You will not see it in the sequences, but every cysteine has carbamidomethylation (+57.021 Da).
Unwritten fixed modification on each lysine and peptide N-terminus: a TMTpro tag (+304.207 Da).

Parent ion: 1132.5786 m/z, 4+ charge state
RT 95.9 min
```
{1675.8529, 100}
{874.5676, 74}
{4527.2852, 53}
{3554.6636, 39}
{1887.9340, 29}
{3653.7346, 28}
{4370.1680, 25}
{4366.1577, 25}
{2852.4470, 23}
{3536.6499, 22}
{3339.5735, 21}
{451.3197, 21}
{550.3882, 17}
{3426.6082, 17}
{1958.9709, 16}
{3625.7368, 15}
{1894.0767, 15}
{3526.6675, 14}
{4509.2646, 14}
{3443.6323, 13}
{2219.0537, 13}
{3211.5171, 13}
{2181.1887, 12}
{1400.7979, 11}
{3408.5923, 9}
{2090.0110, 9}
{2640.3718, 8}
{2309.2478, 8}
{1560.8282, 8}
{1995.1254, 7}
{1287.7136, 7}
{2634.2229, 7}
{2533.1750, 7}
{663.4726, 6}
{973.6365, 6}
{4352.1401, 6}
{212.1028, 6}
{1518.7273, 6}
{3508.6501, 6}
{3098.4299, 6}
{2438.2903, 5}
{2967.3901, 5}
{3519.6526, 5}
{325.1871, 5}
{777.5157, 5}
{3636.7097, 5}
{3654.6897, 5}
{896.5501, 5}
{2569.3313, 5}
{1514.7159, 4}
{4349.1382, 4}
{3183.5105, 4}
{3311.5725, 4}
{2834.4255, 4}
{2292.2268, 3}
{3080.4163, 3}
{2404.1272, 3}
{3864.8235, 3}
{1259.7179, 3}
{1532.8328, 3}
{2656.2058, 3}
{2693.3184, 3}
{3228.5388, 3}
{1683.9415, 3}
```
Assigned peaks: none made
Sequence: no peptide assigned
Measured neutral mass: 4526.285 Da

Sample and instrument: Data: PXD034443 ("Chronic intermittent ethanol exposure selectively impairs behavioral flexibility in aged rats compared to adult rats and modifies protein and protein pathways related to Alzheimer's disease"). Biological source: Rattus norvegicus. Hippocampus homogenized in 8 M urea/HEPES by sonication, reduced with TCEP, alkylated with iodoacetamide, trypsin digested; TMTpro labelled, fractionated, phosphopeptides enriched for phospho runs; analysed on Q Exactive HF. Enzymatic digestion was performed using trypsin. Data were collected on Q Exactive HF.